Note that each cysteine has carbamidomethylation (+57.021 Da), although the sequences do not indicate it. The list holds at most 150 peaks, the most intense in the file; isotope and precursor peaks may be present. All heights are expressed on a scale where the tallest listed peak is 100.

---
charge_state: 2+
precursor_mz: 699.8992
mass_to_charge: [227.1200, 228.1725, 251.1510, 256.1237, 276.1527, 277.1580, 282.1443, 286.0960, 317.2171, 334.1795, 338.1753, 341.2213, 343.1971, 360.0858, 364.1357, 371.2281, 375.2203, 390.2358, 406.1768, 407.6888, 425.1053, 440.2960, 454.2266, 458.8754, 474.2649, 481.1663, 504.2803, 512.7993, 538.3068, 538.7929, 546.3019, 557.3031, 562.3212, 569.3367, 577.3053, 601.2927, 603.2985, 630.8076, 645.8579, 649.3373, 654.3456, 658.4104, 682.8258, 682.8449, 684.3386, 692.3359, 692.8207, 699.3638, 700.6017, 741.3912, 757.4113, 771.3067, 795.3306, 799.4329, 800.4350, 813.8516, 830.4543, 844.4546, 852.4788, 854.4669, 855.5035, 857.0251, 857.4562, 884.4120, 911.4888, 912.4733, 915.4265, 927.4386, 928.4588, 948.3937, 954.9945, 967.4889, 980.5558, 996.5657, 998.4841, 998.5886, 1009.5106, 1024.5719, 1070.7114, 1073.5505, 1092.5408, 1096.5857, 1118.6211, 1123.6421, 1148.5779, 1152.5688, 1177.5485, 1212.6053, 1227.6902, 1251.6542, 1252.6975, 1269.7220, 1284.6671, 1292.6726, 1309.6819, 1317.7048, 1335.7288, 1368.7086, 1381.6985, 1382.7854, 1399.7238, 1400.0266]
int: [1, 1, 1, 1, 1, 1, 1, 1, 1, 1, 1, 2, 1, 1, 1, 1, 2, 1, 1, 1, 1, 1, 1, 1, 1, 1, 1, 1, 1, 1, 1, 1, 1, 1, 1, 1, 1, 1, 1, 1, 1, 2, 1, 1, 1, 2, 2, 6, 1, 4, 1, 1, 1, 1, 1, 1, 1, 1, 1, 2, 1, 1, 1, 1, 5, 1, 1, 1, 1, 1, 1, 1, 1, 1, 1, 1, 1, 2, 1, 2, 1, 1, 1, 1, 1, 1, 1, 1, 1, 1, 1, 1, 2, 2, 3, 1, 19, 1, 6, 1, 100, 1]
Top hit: RVIAEGDLGIVEK
Estimated probability: 0.90
Formula: C61H107N17O20; Calculated monoisotopic mass: 1397.7878 Da; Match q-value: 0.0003
Fragment annotation: 276.15 (y2); 375.22 (y3); 658.41 (y6); 830.45 (y8); 440.30 (b4); 569.34 (b5); 741.39 (b7); 854.47 (b8); 911.49 (b9); 1024.57 (b10); 1123.64 (b11); 562.32 (b11++); 504.28 (b10-NH3++)

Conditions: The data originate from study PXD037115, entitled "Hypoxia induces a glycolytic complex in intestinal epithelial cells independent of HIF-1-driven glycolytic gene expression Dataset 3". The biological source of the sample is Homo sapiens. The study asks how hypoxia promotes glycolysis beyond HIF-1-driven transcription of glycolytic enzymes. Rate-limiting glycolytic enzymes were immunoprecipitated from Caco-2 intestinal epithelial cells kept in normoxia or hypoxia (1% O2), and their interactomes were analysed by mass spectrometry. Peptides were produced with trypsin as the protease. Analysis was carried out on Q Exactive. These are deconvoluted peaks, so an ion of higher charge, the precursor included, can appear at its 1+ m/z.